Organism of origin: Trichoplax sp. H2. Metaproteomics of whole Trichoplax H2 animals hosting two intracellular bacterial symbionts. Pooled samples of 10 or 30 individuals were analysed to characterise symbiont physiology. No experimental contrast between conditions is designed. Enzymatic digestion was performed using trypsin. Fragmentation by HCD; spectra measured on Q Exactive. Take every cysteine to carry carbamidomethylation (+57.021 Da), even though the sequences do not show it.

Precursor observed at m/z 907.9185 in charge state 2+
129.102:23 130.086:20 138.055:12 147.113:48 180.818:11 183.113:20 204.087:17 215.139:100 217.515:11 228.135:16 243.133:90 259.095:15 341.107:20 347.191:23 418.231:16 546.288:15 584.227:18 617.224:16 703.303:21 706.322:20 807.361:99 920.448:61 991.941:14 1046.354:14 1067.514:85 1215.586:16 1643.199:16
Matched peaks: 129.102 [y1-18], 130.086 [y1-17], 147.113 [y1], 215.139 [a2], 243.133 [b2], 347.191 [y3], 418.231 [y4], 546.288 [y6], 584.227 [b5-17], 706.322 [y7], 807.361 [y8], 920.448 [y9], 1067.514 [y10]
ID: LEEDNFFLTCGAAAEK
Confidence: confident, 99%
Modified residues: only the fixed ones
Intensity explained: 74%
Bonds covered: 9 of 15
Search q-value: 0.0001
Measured neutral mass: 1813.822 Da
Stretches of unproven order: L1-E2, E3-F6, G11-A12, A14-E15